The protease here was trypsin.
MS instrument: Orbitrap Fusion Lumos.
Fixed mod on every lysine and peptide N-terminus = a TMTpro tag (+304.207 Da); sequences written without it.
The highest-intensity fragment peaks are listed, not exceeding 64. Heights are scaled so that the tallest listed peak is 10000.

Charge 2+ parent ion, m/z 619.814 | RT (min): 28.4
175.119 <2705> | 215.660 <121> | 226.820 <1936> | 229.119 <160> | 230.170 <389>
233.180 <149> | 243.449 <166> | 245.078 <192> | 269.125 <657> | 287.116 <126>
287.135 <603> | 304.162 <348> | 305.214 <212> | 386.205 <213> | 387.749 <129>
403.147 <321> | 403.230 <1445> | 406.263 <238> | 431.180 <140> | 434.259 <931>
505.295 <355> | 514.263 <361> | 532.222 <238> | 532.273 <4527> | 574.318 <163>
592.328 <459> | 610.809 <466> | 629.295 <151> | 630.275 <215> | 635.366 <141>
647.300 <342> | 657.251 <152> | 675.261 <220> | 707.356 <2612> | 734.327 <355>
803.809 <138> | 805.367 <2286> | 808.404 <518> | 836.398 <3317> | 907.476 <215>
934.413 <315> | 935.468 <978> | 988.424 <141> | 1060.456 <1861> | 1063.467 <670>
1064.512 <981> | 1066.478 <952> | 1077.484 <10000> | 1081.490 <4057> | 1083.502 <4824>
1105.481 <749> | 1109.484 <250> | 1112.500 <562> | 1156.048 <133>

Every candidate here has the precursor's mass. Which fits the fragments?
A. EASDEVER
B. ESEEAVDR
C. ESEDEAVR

A, that is, EASDEVER.

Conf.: 0.99
Ion assignments: 175.119 = y1 +R, 304.162 = y2 +E, 403.230 = y3 +V, 532.273 = y4 +E, 647.300 = y5 +D, 734.327 = y6 +S, 805.367 = y7 +A, 434.259 = b1 +E, 505.295 = b2 +A, 592.328 = b3 +S, 707.356 = b4 +D, 836.398 = b5 +E, 935.468 = b6 +V, 1064.512 = b7 +E, 287.135 = y2-17, 386.205 = y3-17, 514.263 = y4-18, 629.295 = y5-18, 630.275 = y5-17, 574.318 = b3-18, 406.263 = a1, 808.404 = a5, 907.476 = a6, 610.809 = prec-18^2+, 229.119 = int(EV), 245.078 = int(DE), 403.147 = int(ASDE), 431.180 = int(SDEV), 305.214 = tag ion